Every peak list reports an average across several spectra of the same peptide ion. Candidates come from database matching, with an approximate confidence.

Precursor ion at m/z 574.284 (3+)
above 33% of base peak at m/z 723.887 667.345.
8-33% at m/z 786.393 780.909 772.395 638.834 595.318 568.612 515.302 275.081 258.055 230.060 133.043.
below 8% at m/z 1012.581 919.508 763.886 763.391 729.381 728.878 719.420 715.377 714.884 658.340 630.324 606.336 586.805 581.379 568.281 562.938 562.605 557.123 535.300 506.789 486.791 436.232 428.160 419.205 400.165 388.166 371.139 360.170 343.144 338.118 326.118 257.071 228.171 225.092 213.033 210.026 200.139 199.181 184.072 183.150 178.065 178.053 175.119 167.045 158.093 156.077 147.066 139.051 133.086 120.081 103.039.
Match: C(+57.02)NLGSC(+57.02)GPRIAVGGFR (prob. 0.99)
PTMs: carbamidomethylation on C1 and carbamidomethylation on C6 | Elemental formula: C71H117N25O21S2 | Calculated mass: 1719.8297 Da | Explained intensity: 79% | Bond coverage: 12 of 15 | Source protein: Keratin, type II cuticular Hb5 (KRT85, P78386) | Location: 57-72 | Order not fixed by the main ion series: P8-R9, G13-F15
Identified fragments: {"y13²⁺": 667.345, "y14²⁺": 723.887, "b2": 275.081, "y12²⁺": 638.834, "y15²⁺": 780.909, "y11²⁺": 595.318, "a1": 133.043, "y10²⁺": 515.302, "prec-NH3³⁺": 568.612, "b2-NH3": 258.055, "y15-NH3²⁺": 772.395, "prec-H2O³⁺": 568.281, "b3": 388.166, "y6": 606.336, "y1": 175.119, "y4": 436.232, "y9²⁺": 486.791, "y5": 535.300, "y13-H2O²⁺": 658.340, "y14-NH3²⁺": 715.377, "b3-NH3": 371.139, "y7": 719.420, "a3": 360.170, "y11-NH3²⁺": 586.805, "imm F": 120.081, "b2-H2O": 257.071, "y1-NH3": 158.093, "y4-NH3": 419.205, "y14-H2O²⁺": 714.884, "y12-NH3²⁺": 630.324, "b4-NH3": 428.160, "y10-NH3²⁺": 506.789}

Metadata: The sample was sourced from Homo sapiens. Precursors were fragmented using HCD.